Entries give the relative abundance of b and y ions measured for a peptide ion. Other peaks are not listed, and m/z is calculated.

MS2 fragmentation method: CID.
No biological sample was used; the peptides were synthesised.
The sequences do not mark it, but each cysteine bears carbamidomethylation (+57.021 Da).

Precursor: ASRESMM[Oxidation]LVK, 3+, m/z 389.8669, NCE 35
<pre>
Mz: 147.113 | h: 24 | label: y1
Mz: 158.092 | h: 2 | label: b3(2+)
Mz: 159.076 | h: 7 | label: b2
Mz: 180.136 | h: 2 | label: y3(2+)
Mz: 222.614 | h: 4 | label: b4(2+)
Mz: 246.181 | h: 16 | label: y2
Mz: 253.654 | h: 16 | label: y4(2+)
Mz: 266.130 | h: 8 | label: b5(2+)
Mz: 315.178 | h: 4 | label: b3
Mz: 319.174 | h: 14 | label: y5(2+)
Mz: 331.650 | h: 17 | label: b6(2+)
Mz: 359.265 | h: 57 | label: y3
Mz: 362.690 | h: 38 | label: y6(2+)
Mz: 405.168 | h: 18 | label: b7(2+)
Mz: 427.212 | h: 3 | label: y7(2+)
Mz: 444.220 | h: 12 | label: b4
Mz: 461.710 | h: 38 | label: b8(2+)
Mz: 505.262 | h: 52 | label: y8(2+)
Mz: 506.301 | h: 100 | label: y4
Mz: 531.252 | h: 16 | label: b5
Mz: 548.778 | h: 68 | label: y9(2+)
Mz: 637.341 | h: 11 | label: y5
Mz: 662.293 | h: 11 | label: b6
Mz: 724.373 | h: 2 | label: y6
Mz: 809.328 | h: 3 | label: b7
Mz: 853.416 | h: 1 | label: y7
Mz: 922.412 | h: 6 | label: b8
</pre>

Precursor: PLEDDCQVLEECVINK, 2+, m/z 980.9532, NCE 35
<pre>
Mz: 340.187 | h: 8 | label: b3
Mz: 374.240 | h: 12 | label: y3
Mz: 455.214 | h: 22 | label: b4
Mz: 473.308 | h: 8 | label: y4
Mz: 552.292 | h: 4 | label: y9(2+)
Mz: 570.241 | h: 31 | label: b5
Mz: 616.321 | h: 5 | label: y10(2+)
Mz: 633.339 | h: 33 | label: y5
Mz: 696.336 | h: 1 | label: y11(2+)
Mz: 730.271 | h: 11 | label: b6
Mz: 753.850 | h: 1 | label: y12(2+)
Mz: 762.381 | h: 46 | label: y6
Mz: 811.363 | h: 1 | label: y13(2+)
Mz: 858.330 | h: 20 | label: b7
Mz: 875.885 | h: 6 | label: y14(2+)
Mz: 891.424 | h: 69 | label: y7
Mz: 932.427 | h: 2 | label: y15(2+)
Mz: 957.398 | h: 52 | label: b8
Mz: 1004.508 | h: 100 | label: y8
Mz: 1070.482 | h: 29 | label: b9
Mz: 1103.577 | h: 38 | label: y9
Mz: 1199.525 | h: 25 | label: b10
Mz: 1231.635 | h: 19 | label: y10
Mz: 1328.568 | h: 19 | label: b11
Mz: 1391.666 | h: 44 | label: y11
Mz: 1488.598 | h: 7 | label: b12
Mz: 1506.693 | h: 23 | label: y12
Mz: 1587.667 | h: 14 | label: b13
Mz: 1621.720 | h: 18 | label: y13
Mz: 1700.751 | h: 18 | label: b14
Mz: 1750.762 | h: 13 | label: y14
Mz: 1814.794 | h: 3 | label: b15
Mz: 1863.846 | h: 1 | label: y15
</pre>

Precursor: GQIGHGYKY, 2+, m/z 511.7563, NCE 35
<pre>
Mz: 182.081 | h: 20 | label: y1
Mz: 186.087 | h: 56 | label: b2
Mz: 247.130 | h: 1 | label: b5(2+)
Mz: 299.171 | h: 14 | label: b3
Mz: 310.176 | h: 24 | label: y2
Mz: 334.164 | h: 7 | label: y5(2+)
Mz: 356.193 | h: 4 | label: b4
Mz: 357.172 | h: 1 | label: b7(2+)
Mz: 362.674 | h: 3 | label: y6(2+)
Mz: 419.216 | h: 42 | label: y7(2+)
Mz: 421.219 | h: 56 | label: b8(2+)
Mz: 473.239 | h: 10 | label: y3
Mz: 483.246 | h: 3 | label: y8(2+)
Mz: 493.252 | h: 40 | label: b5
Mz: 530.261 | h: 28 | label: y4
Mz: 550.273 | h: 12 | label: b6
Mz: 667.320 | h: 21 | label: y5
Mz: 713.337 | h: 100 | label: b7
Mz: 724.341 | h: 85 | label: y6
Mz: 837.425 | h: 56 | label: y7
Mz: 841.432 | h: 46 | label: b8
</pre>

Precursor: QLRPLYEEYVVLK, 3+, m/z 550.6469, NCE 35
<pre>
Mz: 199.629 | h: 1 | label: b3(2+)
Mz: 242.150 | h: 6 | label: b2
Mz: 248.156 | h: 1 | label: b4(2+)
Mz: 260.197 | h: 27 | label: y2
Mz: 304.698 | h: 3 | label: b5(2+)
Mz: 311.202 | h: 7 | label: y5(2+)
Mz: 359.265 | h: 39 | label: y3
Mz: 375.723 | h: 9 | label: y6(2+)
Mz: 386.229 | h: 14 | label: b6(2+)
Mz: 398.251 | h: 1 | label: b3
Mz: 440.245 | h: 15 | label: y7(2+)
Mz: 450.751 | h: 29 | label: b7(2+)
Mz: 458.334 | h: 34 | label: y4
Mz: 495.304 | h: 1 | label: b4
Mz: 515.272 | h: 25 | label: b8(2+)
Mz: 521.776 | h: 38 | label: y8(2+)
Mz: 578.318 | h: 1 | label: y9(2+)
Mz: 596.803 | h: 13 | label: b9(2+)
Mz: 608.388 | h: 15 | label: b5
Mz: 621.397 | h: 84 | label: y5
Mz: 626.845 | h: 4 | label: y10(2+)
Mz: 646.338 | h: 10 | label: b10(2+)
Mz: 695.872 | h: 17 | label: b11(2+)
Mz: 704.895 | h: 44 | label: y11(2+)
Mz: 750.440 | h: 100 | label: y6
Mz: 752.414 | h: 21 | label: b12(2+)
Mz: 761.437 | h: 11 | label: y12(2+)
Mz: 771.451 | h: 14 | label: b6
Mz: 879.482 | h: 53 | label: y7
Mz: 900.494 | h: 5 | label: b7
Mz: 1029.536 | h: 2 | label: b8
Mz: 1042.546 | h: 7 | label: y8
Mz: 1155.630 | h: 1 | label: y9
Mz: 1192.600 | h: 1 | label: b9
Mz: 1252.682 | h: 1 | label: y10
Mz: 1390.737 | h: 1 | label: b11
</pre>

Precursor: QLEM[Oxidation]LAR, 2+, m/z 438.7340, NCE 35
<pre>
Mz: 175.119 | h: 71 | label: y1
Mz: 242.150 | h: 21 | label: b2
Mz: 246.156 | h: 100 | label: y2
Mz: 253.641 | h: 3 | label: y4(2+)
Mz: 318.163 | h: 45 | label: y5(2+)
Mz: 359.240 | h: 88 | label: y3
Mz: 371.193 | h: 11 | label: b3
Mz: 506.276 | h: 52 | label: y4
Mz: 518.228 | h: 40 | label: b4
Mz: 631.312 | h: 4 | label: b5
Mz: 635.318 | h: 59 | label: y5
Mz: 702.349 | h: 5 | label: b6
Mz: 748.402 | h: 4 | label: y6
</pre>

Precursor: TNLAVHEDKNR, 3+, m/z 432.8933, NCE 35
<pre>
Mz: 145.085 | h: 1 | label: y2(2+)
Mz: 175.119 | h: 4 | label: y1
Mz: 209.132 | h: 2 | label: y3(2+)
Mz: 216.098 | h: 28 | label: b2
Mz: 266.646 | h: 9 | label: y4(2+)
Mz: 289.162 | h: 1 | label: y2
Mz: 318.677 | h: 1 | label: b6(2+)
Mz: 329.182 | h: 9 | label: b3
Mz: 331.167 | h: 3 | label: y5(2+)
Mz: 383.198 | h: 10 | label: b7(2+)
Mz: 399.696 | h: 19 | label: y6(2+)
Mz: 400.219 | h: 19 | label: b4
Mz: 440.712 | h: 2 | label: b8(2+)
Mz: 449.230 | h: 35 | label: y7(2+)
Mz: 484.749 | h: 77 | label: y8(2+)
Mz: 499.287 | h: 3 | label: b5
Mz: 532.284 | h: 7 | label: y4
Mz: 541.291 | h: 100 | label: y9(2+)
Mz: 561.781 | h: 5 | label: b10(2+)
Mz: 598.313 | h: 25 | label: y10(2+)
Mz: 636.346 | h: 1 | label: b6
Mz: 661.326 | h: 1 | label: y5
Mz: 765.389 | h: 1 | label: b7
Mz: 798.385 | h: 1 | label: y6
Mz: 880.416 | h: 1 | label: b8
</pre>

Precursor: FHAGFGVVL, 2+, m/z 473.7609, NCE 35
<pre>
Mz: 207.100 | h: 1 | label: b4(2+)
Mz: 231.170 | h: 35 | label: y2
Mz: 280.634 | h: 1 | label: b5(2+)
Mz: 285.135 | h: 2 | label: b2
Mz: 309.145 | h: 1 | label: b6(2+)
Mz: 330.239 | h: 1 | label: y3
Mz: 356.172 | h: 1 | label: b3
Mz: 358.679 | h: 7 | label: b7(2+)
Mz: 387.260 | h: 2 | label: y4
Mz: 400.227 | h: 1 | label: y8(2+)
Mz: 408.214 | h: 100 | label: b8(2+)
Mz: 413.193 | h: 1 | label: b4
Mz: 534.329 | h: 1 | label: y5
Mz: 560.262 | h: 3 | label: b5
Mz: 591.350 | h: 1 | label: y6
Mz: 617.283 | h: 1 | label: b6
Mz: 662.387 | h: 1 | label: y7
Mz: 716.352 | h: 85 | label: b7
Mz: 799.446 | h: 1 | label: y8
Mz: 815.420 | h: 66 | label: b8
</pre>

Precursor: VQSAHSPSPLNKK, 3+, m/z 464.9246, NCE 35
<pre>
Mz: 138.108 | h: 1 | label: y2(2+)
Mz: 147.113 | h: 1 | label: y1
Mz: 195.129 | h: 1 | label: y3(2+)
Mz: 228.134 | h: 17 | label: b2
Mz: 262.135 | h: 1 | label: b5(2+)
Mz: 275.208 | h: 1 | label: y2
Mz: 300.197 | h: 4 | label: y5(2+)
Mz: 305.651 | h: 2 | label: b6(2+)
Mz: 315.166 | h: 1 | label: b3
Mz: 343.713 | h: 1 | label: y6(2+)
Mz: 354.177 | h: 1 | label: b7(2+)
Mz: 386.203 | h: 1 | label: b4
Mz: 389.251 | h: 5 | label: y3
Mz: 392.240 | h: 11 | label: y7(2+)
Mz: 397.693 | h: 4 | label: b8(2+)
Mz: 435.756 | h: 5 | label: y8(2+)
Mz: 502.335 | h: 1 | label: y4
Mz: 502.762 | h: 1 | label: b10(2+)
Mz: 504.285 | h: 5 | label: y9(2+)
Mz: 523.262 | h: 2 | label: b5
Mz: 539.804 | h: 8 | label: y10(2+)
Mz: 559.783 | h: 1 | label: b11(2+)
Mz: 583.320 | h: 100 | label: y11(2+)
Mz: 599.388 | h: 9 | label: y5
Mz: 610.294 | h: 3 | label: b6
Mz: 623.831 | h: 3 | label: b12(2+)
Mz: 647.349 | h: 28 | label: y12(2+)
Mz: 686.420 | h: 1 | label: y6
Mz: 707.347 | h: 1 | label: b7
Mz: 783.472 | h: 5 | label: y7
Mz: 794.379 | h: 3 | label: b8
Mz: 870.504 | h: 1 | label: y8
Mz: 891.432 | h: 1 | label: b9
Mz: 1004.516 | h: 1 | label: b10
Mz: 1007.563 | h: 1 | label: y9
Mz: 1118.559 | h: 1 | label: b11
</pre>

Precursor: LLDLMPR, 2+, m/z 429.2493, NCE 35
<pre>
Mz: 175.119 | h: 2 | label: y1
Mz: 227.175 | h: 41 | label: b2
Mz: 272.172 | h: 8 | label: y2
Mz: 316.165 | h: 2 | label: y5(2+)
Mz: 342.202 | h: 12 | label: b3
Mz: 372.707 | h: 2 | label: y6(2+)
Mz: 403.212 | h: 14 | label: y3
Mz: 455.286 | h: 4 | label: b4
Mz: 516.296 | h: 10 | label: y4
Mz: 586.327 | h: 4 | label: b5
Mz: 631.323 | h: 100 | label: y5
Mz: 683.380 | h: 1 | label: b6
Mz: 744.407 | h: 8 | label: y6
</pre>

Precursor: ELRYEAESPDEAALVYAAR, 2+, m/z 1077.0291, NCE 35
<pre>
Mz: 317.193 | h: 1 | label: y3
Mz: 399.235 | h: 4 | label: b3
Mz: 480.257 | h: 4 | label: y4
Mz: 482.267 | h: 1 | label: y9(2+)
Mz: 538.256 | h: 1 | label: b9(2+)
Mz: 562.298 | h: 4 | label: b4
Mz: 579.325 | h: 4 | label: y5
Mz: 588.306 | h: 1 | label: y11(2+)
Mz: 660.291 | h: 2 | label: b11(2+)
Mz: 691.341 | h: 9 | label: b5
Mz: 692.409 | h: 4 | label: y6
Mz: 695.810 | h: 1 | label: b12(2+)
Mz: 696.344 | h: 2 | label: y13(2+)
Mz: 731.328 | h: 5 | label: b13(2+)
Mz: 762.378 | h: 7 | label: b6
Mz: 763.446 | h: 5 | label: y7
Mz: 787.870 | h: 2 | label: b14(2+)
Mz: 796.384 | h: 1 | label: y15(2+)
Mz: 834.483 | h: 19 | label: y8
Mz: 891.421 | h: 23 | label: b7
Mz: 954.455 | h: 1 | label: b17(2+)
Mz: 955.966 | h: 6 | label: y17(2+)
Mz: 963.526 | h: 66 | label: y9
Mz: 978.453 | h: 6 | label: b8
Mz: 989.973 | h: 1 | label: b18(2+)
Mz: 1012.508 | h: 100 | label: y18(2+)
Mz: 1078.553 | h: 1 | label: y10
Mz: 1175.605 | h: 17 | label: y11
Mz: 1190.532 | h: 50 | label: b10
Mz: 1262.638 | h: 39 | label: y12
Mz: 1319.575 | h: 10 | label: b11
Mz: 1390.612 | h: 2 | label: b12
Mz: 1391.680 | h: 6 | label: y13
Mz: 1461.649 | h: 4 | label: b13
Mz: 1462.717 | h: 22 | label: y14
Mz: 1574.733 | h: 4 | label: b14
Mz: 1591.760 | h: 2 | label: y15
Mz: 1673.802 | h: 4 | label: b15
Mz: 1754.823 | h: 6 | label: y16
Mz: 1836.865 | h: 1 | label: b16
Mz: 1907.902 | h: 2 | label: b17
Mz: 1910.924 | h: 1 | label: y17
Mz: 1978.939 | h: 6 | label: b18
</pre>

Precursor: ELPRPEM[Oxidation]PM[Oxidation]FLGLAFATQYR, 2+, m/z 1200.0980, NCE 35
<pre>
Mz: 338.182 | h: 1 | label: y2
Mz: 466.241 | h: 7 | label: y3
Mz: 496.288 | h: 22 | label: b4
Mz: 567.289 | h: 7 | label: y4
Mz: 570.314 | h: 1 | label: y10(2+)
Mz: 593.341 | h: 13 | label: b5
Mz: 638.326 | h: 6 | label: y5
Mz: 687.333 | h: 1 | label: b11(2+)
Mz: 715.844 | h: 3 | label: b12(2+)
Mz: 717.366 | h: 3 | label: y12(2+)
Mz: 722.383 | h: 100 | label: b6
Mz: 765.892 | h: 5 | label: y13(2+)
Mz: 772.386 | h: 1 | label: b13(2+)
Mz: 785.394 | h: 11 | label: y6
Mz: 839.410 | h: 8 | label: y14(2+)
Mz: 856.431 | h: 12 | label: y7
Mz: 869.419 | h: 14 | label: b7
Mz: 881.439 | h: 5 | label: b15(2+)
Mz: 903.931 | h: 4 | label: y15(2+)
Mz: 916.957 | h: 5 | label: b16(2+)
Mz: 952.458 | h: 9 | label: y16(2+)
Mz: 969.515 | h: 5 | label: y8
Mz: 1026.537 | h: 16 | label: y9
Mz: 1030.508 | h: 6 | label: y17(2+)
Mz: 1031.510 | h: 11 | label: b18(2+)
Mz: 1079.035 | h: 23 | label: y18(2+)
Mz: 1113.507 | h: 20 | label: b9
Mz: 1139.621 | h: 34 | label: y10
Mz: 1260.575 | h: 5 | label: b10
Mz: 1286.689 | h: 9 | label: y11
Mz: 1373.659 | h: 4 | label: b11
Mz: 1430.681 | h: 1 | label: b12
Mz: 1433.725 | h: 3 | label: y12
Mz: 1530.777 | h: 18 | label: y13
Mz: 1543.765 | h: 4 | label: b13
Mz: 1614.802 | h: 56 | label: b14
Mz: 1677.813 | h: 47 | label: y14
Mz: 1761.870 | h: 6 | label: b15
Mz: 1806.855 | h: 2 | label: y15
Mz: 1832.907 | h: 3 | label: b16
Mz: 1903.908 | h: 13 | label: y16
</pre>